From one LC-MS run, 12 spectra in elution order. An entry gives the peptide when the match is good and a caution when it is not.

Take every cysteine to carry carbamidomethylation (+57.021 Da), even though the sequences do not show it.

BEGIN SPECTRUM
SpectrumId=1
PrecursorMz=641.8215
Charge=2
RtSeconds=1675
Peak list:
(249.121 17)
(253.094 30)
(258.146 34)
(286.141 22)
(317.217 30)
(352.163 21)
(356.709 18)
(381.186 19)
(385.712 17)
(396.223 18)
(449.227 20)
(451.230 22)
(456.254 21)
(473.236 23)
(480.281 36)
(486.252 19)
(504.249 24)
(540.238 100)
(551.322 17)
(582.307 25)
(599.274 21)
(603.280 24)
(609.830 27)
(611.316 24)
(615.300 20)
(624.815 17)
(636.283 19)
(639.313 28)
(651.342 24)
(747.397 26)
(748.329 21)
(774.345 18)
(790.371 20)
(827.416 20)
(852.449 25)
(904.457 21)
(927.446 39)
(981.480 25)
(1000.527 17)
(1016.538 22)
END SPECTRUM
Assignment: (+26)-M(ox)KETAEAYLGK (confidence 0.90)
Calculated mass: 1281.6275 Da
Peak annotations: 317.217 = y3 | 480.281 = y4 | 551.322 = y5 | 852.449 = y8 | 981.480 = y9 | 603.280 = b5

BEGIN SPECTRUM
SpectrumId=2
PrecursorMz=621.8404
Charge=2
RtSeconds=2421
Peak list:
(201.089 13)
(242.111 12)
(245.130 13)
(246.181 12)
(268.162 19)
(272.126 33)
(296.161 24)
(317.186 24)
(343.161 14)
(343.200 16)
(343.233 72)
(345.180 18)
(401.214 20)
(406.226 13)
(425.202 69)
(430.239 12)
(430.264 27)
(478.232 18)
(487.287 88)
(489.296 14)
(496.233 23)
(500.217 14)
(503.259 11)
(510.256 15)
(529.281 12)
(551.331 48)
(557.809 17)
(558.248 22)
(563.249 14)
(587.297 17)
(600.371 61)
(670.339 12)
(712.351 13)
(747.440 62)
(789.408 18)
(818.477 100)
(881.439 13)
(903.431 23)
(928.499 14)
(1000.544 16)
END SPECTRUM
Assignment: EIAE(-h2o)AFLGSPVK (confidence 0.75); alternatively E(-h2o)IAEAFLGSPVK (confidence 0.10); alternatively something unlisted (confidence 0.15)
Peak annotations, assuming the first: 246.181 = y2 | 343.233 = y3 | 430.264 = y4 | 487.287 = y5 | 600.371 = y6 | 747.440 = y7 | 818.477 = y8 | 1000.544 = y10 | 425.202 = b4 | 296.161 = b3-H2O | 478.232 = b5-H2O | 242.111 = internal GSP

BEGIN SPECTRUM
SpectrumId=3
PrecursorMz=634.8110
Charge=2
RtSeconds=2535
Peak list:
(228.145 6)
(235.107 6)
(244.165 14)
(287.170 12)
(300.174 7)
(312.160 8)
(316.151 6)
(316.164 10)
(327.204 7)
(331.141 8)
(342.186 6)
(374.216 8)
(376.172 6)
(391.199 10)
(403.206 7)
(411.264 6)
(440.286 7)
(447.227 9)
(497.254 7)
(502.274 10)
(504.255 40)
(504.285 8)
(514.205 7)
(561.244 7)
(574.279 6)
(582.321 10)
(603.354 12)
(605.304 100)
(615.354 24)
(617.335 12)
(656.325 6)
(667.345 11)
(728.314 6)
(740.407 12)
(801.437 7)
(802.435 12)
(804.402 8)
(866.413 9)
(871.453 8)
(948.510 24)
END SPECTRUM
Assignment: FSVMHYLM(ox)PK (confidence 0.90)
Calculated mass: 1267.6093 Da
Peak annotations: 244.165 = y2 | 391.199 = y3 | 504.285 = y4 | 667.345 = y5 | 804.402 = y6 | 235.107 = b2 | 327.204 = y3-CH4SO | 440.286 = y4-CH4SO | 740.407 = y6-CH4SO | 316.164 = b3-H2O

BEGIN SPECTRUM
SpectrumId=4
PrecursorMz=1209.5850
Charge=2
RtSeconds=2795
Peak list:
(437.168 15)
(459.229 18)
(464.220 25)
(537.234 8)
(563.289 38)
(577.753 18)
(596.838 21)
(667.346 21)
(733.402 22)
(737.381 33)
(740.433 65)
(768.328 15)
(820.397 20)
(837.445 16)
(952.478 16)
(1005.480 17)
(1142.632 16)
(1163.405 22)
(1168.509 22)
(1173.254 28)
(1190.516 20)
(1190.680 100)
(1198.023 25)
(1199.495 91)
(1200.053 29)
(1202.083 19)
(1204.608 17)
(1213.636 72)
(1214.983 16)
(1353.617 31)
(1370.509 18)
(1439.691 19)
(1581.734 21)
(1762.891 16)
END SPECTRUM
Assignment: PAGNDVIGIDLGTTNSCVAVMEGK (confidence 0.90)
Calculated mass: 2417.1567 Da
Peak annotations: 464.220 = y4 | 563.289 = y5 | 733.402 = y7 | 1353.617 = y13 | 1581.734 = y15 | 667.346 = b7 | 837.445 = b9 | 952.478 = b10 | 537.234 = b6-NH3

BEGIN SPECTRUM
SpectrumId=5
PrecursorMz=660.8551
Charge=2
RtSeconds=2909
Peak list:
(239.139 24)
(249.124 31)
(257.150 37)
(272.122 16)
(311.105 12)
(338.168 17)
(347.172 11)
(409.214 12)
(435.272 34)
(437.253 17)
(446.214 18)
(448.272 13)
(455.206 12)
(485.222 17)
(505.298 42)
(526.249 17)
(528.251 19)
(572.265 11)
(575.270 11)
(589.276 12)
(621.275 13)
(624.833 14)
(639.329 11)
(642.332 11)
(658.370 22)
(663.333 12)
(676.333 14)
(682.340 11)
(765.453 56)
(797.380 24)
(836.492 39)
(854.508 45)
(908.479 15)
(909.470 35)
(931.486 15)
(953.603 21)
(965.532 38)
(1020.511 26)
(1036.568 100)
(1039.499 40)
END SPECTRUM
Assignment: (ac)-EIAEAFLGTTVK (confidence 0.85); alternatively something unlisted (confidence 0.15)
Calculated mass: 1319.6973 Da | Organism: Arabidopsis thaliana
Peak annotations: 448.272 = y4 | 505.298 = y5 | 765.453 = y7 | 836.492 = y8 | 965.532 = y9 | 1036.568 = y10 | 485.222 = b4 | 338.168 = b3-H2O | 257.150 = a2 | 272.122 = internal AEA

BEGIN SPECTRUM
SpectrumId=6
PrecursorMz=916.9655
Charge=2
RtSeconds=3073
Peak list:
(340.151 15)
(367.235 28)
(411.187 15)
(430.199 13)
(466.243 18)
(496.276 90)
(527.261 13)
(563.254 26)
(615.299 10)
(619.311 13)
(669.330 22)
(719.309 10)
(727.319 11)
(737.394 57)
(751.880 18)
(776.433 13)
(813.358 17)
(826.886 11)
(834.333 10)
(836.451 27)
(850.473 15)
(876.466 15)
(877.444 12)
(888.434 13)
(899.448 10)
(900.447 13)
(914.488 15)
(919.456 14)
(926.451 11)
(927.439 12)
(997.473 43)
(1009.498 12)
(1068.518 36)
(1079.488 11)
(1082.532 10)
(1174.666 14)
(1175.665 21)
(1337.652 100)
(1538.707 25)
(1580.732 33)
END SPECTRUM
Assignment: (+26)-IINEPTAAALSYGMNNK (confidence 0.90)
Calculated mass: 1831.9138 Da
Peak annotations: 563.254 = y5 | 813.358 = y7 | 926.451 = y8 | 997.473 = y9 | 1068.518 = y10 | 1337.652 = y13 | 669.330 = y13++ | 1580.732 = y15 | 367.235 = b3 | 496.276 = b4 | 836.451 = b8

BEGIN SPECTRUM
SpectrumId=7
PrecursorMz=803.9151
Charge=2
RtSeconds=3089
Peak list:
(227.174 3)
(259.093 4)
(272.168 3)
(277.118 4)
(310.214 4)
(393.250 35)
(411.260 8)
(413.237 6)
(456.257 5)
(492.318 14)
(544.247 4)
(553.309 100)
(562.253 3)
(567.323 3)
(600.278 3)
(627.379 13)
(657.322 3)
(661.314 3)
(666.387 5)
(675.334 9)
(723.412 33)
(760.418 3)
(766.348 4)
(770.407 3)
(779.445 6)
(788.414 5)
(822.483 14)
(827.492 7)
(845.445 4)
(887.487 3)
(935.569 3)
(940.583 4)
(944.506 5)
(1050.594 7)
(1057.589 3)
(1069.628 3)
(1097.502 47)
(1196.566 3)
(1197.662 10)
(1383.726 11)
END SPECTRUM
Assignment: (+26)-AVITVPAYFNDSQR (confidence 0.40); alternatively something unlisted (confidence 0.60)
Peak annotations: 766.348 = y6 | 1097.502 = y9 | 1196.566 = y10 | 310.214 = b3 | 411.260 = b4 | 393.250 = b4-H2O | 492.318 = b5-H2O

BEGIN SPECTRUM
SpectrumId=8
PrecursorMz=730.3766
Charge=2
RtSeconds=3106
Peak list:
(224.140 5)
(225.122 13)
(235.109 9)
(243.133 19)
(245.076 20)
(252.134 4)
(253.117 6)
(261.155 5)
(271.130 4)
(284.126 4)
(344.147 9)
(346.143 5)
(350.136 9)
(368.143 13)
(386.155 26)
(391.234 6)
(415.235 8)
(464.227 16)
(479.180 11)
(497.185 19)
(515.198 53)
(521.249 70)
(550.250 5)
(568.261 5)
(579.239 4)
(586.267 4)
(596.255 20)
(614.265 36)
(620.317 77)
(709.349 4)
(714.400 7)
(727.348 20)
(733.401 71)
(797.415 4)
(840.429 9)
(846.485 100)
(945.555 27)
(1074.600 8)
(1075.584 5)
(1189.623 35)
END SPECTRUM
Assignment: (ac)-EVDEVLLVGGMTR (confidence 0.75); alternatively something unlisted (confidence 0.25)
Peak annotations: 464.227 = y4 | 521.249 = y5 | 620.317 = y6 | 733.401 = y7 | 846.485 = y8 | 945.555 = y9 | 1074.600 = y10 | 1189.623 = y11 | 271.130 = b2 | 386.155 = b3 | 515.198 = b4 | 614.265 = b5 | 727.348 = b6 | 840.429 = b7 | 415.235 = y8-NH3++ | 253.117 = b2-H2O | 368.143 = b3-H2O | 497.185 = b4-H2O | 596.255 = b5-H2O | 243.133 = a2 | 586.267 = a5 | 245.076 = internal DE | 344.147 = internal VDE

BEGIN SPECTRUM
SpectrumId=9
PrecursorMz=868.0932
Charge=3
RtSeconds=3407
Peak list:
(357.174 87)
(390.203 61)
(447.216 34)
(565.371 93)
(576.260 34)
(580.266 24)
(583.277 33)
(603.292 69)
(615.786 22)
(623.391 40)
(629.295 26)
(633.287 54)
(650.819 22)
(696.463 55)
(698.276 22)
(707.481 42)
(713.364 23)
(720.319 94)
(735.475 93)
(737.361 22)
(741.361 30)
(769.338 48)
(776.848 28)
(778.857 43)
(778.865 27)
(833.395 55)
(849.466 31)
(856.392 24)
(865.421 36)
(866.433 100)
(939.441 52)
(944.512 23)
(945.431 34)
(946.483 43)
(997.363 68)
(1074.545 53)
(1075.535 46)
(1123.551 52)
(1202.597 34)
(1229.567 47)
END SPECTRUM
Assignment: (ac)-SINPDEAVAYGAAVQGAILSGEGNEK (confidence 0.35); alternatively something unlisted (confidence 0.65)
Peak annotations: 390.203 = y3 | 447.216 = y4 | 576.260 = y5 | 633.287 = y6 | 720.319 = y7 | 833.395 = y8 | 946.483 = y9 | 1074.545 = y11 | 1202.597 = y12 | 1123.551 = y23++ | 357.174 = b3 | 769.338 = b7 | 939.441 = b9 | 713.364 = y15-H2O++

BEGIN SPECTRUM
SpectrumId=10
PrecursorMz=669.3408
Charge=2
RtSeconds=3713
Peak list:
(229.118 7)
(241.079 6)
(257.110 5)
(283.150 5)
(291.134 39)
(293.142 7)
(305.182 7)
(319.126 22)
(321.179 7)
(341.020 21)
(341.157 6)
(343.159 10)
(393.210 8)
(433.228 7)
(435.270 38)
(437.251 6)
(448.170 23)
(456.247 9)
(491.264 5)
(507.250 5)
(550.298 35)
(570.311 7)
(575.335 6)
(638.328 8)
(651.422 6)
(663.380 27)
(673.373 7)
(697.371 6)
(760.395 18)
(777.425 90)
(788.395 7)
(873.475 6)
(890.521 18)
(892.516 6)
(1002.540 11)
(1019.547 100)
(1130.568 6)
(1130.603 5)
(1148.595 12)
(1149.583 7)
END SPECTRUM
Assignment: (ac)-FEELNIDLFR (confidence 0.85); alternatively something unlisted (confidence 0.15)
Calculated mass: 1336.6663 Da | Organism: Arabidopsis thaliana
Peak annotations: 435.270 = y3 | 550.298 = y4 | 663.380 = y5 | 777.425 = y6 | 890.521 = y7 | 1019.547 = y8 | 1148.595 = y9 | 319.126 = b2 | 448.170 = b3 | 760.395 = y6-NH3 | 873.475 = y7-NH3 | 437.251 = y7-NH3++ | 1002.540 = y8-NH3 | 1130.568 = y9-H2O | 291.134 = a2 | 229.118 = internal ID | 343.159 = internal NID | 456.247 = internal LNID

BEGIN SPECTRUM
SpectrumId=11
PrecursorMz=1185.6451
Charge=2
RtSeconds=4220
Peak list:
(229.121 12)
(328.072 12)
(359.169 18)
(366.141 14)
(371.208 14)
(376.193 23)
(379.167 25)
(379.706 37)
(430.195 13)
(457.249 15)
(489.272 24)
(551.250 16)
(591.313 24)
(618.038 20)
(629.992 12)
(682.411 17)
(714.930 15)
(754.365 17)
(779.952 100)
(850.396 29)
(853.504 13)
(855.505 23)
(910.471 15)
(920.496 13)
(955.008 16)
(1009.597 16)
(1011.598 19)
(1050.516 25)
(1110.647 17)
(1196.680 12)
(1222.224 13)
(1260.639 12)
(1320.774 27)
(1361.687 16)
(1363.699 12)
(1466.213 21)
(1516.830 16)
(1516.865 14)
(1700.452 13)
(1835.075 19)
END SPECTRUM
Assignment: VQDLLLLDVTPLSLGLETAGGVM(ox) (confidence 0.90)
Calculated mass: 2369.2764 Da
Peak annotations: 379.167 = y4 | 551.250 = y6 | 850.396 = y9 | 1050.516 = y11 | 1260.639 = y13 | 1361.687 = y14 | 682.411 = b6 | 1009.597 = b9 | 1110.647 = b10 | 1320.774 = b12

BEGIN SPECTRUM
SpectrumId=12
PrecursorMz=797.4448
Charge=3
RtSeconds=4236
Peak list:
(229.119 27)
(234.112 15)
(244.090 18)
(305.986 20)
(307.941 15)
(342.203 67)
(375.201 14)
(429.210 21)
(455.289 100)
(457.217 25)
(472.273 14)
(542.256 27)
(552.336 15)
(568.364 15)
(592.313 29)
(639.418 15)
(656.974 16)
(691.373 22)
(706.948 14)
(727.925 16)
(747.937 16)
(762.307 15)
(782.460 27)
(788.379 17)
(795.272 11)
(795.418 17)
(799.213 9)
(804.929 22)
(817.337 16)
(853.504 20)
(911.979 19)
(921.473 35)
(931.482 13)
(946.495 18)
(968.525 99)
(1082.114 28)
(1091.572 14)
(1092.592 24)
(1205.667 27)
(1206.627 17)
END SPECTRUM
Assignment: no confident match

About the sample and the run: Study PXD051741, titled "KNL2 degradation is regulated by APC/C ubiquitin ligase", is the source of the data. The sample was taken from Arabidopsis thaliana. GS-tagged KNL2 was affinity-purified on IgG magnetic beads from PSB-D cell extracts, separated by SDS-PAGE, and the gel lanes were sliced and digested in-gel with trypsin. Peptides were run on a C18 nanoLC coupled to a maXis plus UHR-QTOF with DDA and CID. Sample conditions: extract: IgG bead affinity purification, in-gel tryptic digest. Digestion protease: trypsin. The mass spectrometer was maXis.